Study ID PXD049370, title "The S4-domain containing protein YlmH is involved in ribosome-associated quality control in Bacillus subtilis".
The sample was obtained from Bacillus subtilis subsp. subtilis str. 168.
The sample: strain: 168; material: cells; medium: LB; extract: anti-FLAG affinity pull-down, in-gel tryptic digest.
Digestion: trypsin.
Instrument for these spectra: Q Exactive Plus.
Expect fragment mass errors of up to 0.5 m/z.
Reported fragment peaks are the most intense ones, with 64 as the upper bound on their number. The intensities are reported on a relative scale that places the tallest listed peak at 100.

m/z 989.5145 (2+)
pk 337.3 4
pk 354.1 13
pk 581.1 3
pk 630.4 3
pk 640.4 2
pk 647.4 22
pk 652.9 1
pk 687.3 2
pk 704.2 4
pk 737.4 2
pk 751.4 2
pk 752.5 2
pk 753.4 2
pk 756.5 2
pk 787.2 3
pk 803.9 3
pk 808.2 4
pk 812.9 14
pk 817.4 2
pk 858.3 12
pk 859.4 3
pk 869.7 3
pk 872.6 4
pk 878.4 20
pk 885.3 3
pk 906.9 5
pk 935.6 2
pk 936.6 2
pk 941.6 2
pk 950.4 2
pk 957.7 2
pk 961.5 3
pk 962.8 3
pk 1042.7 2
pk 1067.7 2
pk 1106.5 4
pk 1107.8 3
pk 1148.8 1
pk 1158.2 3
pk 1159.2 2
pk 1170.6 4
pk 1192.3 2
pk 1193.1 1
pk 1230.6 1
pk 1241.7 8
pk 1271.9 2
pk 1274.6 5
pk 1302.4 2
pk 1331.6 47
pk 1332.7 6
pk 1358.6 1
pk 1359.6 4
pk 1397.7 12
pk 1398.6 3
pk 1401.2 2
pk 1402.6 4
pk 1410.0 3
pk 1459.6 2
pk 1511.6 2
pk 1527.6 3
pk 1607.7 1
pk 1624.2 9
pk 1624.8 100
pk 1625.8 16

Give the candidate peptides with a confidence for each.
ANPAPPVGPALGQAGVNIMGF
Estimated probability: 0.99

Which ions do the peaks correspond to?
y3+ or b4+ 354.1
y5+ 581.1
b7+ 647.4
b8-NH3+ 687.3
b8+ 704.2
y7+ 737.4
y8+ 808.2
y9+ 936.6
y11+ 1106.5
b13+ 1170.6
b14+ 1241.7
y13+ 1274.6
y14+ 1331.6
y14+ isotope 1332.7
b16+ 1397.7
b16+ isotope 1398.6
b17+ 1511.6
y17+ 1624.8
y17+ isotope 1625.8

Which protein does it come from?
Large ribosomal subunit protein uL11 (rplK, Q06796), residues 18 to 38.